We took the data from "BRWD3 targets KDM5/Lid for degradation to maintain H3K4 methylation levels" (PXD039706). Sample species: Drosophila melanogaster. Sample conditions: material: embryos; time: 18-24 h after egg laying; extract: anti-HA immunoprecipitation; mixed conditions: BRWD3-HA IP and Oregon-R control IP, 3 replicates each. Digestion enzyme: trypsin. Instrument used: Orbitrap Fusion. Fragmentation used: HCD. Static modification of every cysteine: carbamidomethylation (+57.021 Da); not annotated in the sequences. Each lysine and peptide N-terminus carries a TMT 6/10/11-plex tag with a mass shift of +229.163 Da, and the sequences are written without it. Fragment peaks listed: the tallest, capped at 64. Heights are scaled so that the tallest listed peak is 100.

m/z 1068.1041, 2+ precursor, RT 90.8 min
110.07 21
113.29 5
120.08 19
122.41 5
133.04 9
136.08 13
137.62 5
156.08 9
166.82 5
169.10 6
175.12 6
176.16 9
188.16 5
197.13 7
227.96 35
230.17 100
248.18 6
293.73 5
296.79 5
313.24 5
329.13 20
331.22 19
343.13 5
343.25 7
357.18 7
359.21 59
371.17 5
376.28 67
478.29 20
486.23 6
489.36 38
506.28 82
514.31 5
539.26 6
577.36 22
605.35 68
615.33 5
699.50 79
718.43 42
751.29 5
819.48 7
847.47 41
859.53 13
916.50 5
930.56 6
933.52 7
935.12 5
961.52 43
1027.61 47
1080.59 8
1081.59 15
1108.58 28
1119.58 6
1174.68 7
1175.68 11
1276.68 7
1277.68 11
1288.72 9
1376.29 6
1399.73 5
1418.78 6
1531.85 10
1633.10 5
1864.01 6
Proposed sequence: EFVLENFPACPLLK, near certain, 99%
Elemental formula: C95[13C]8H161N19[15N]2O25S
Cleavages seen: 12 of 13
Explained peaks: y_1 (376.28) | y_2 (489.36) | y_4 (699.50) | y_5 (859.53) | y_6 (930.56) | y_7 (1027.61) | y_7²⁺ (514.31) | y_8 (1174.68) | y_9 (1288.72) | b_1 (359.21) | b_2 (506.28) | b_3 (605.35) | b_4 (718.43) | b_5 (847.47) | b_6 (961.52) | b_7 (1108.58) | b_9 (1276.68) | a_1 (331.22) | a_2 (478.29) | a_3 (577.36) | a_5 (819.48) | a_6 (933.52) | a_7 (1080.59) | PA internal (169.10) | PAC internal (329.13) | LEN internal (357.18) | CPL internal (371.17) | PACPL internal (539.26) | immonium F (120.08) | immonium C(cam) (133.04) | intact tag (230.17) | b_9 isotope (1277.68)